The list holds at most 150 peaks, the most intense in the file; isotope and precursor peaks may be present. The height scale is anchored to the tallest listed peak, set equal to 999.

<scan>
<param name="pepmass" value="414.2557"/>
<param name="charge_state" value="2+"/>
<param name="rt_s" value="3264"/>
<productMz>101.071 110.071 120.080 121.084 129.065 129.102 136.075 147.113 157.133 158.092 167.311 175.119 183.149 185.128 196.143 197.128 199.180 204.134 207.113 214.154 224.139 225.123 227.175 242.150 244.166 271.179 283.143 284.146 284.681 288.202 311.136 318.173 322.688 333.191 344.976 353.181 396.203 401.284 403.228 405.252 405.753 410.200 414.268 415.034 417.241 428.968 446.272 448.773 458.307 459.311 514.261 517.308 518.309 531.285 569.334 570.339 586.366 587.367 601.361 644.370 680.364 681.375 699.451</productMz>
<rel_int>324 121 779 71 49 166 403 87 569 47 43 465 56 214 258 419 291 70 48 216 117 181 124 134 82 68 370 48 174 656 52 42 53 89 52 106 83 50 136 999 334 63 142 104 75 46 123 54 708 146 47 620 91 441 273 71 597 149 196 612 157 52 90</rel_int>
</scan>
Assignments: 175.119 y1 | 288.202 y2 | 401.284 y3 | 458.307 y4 | 586.366 y5 | 699.451 y6 | 242.150 b2 | 158.092 y1-NH3 | 271.179 y2-NH3 | 569.334 y5-NH3 | 224.139 b2-H2O | 225.123 b2-NH3 | 353.181 b3-NH3 | 410.200 b4-NH3 | 101.071 a1 | 214.154 a2 | 405.252 p-H2O++ | 199.180 internal-LL-CO | 227.175 internal-LL | 405.753 p-H2O++ isotope | 459.311 y4 isotope | 570.339 y5-NH3 isotope | 587.367 y5 isotope
Proposed peptide: QLQGLLR
Probability correct: 99%
Formula: C36H66N12O10; Calculated monoisotopic mass: 826.5025 Da; Mass error: -6.8 ppm; Explained intensity: 46%; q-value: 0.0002; Observed mass: 826.497 Da

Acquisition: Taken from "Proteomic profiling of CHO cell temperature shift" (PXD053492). The sample was sourced from Cricetulus griseus. Recorded for this sample: strain: CHO-K1 (monoclonal antibody producing); material: cells; medium: SFM-II; treatment: temperature shift to 31 °C. The peptides come from proteins digested with trypsin. The mass spectrometer used was Orbitrap Eclipse, with HCD as the fragmentation method.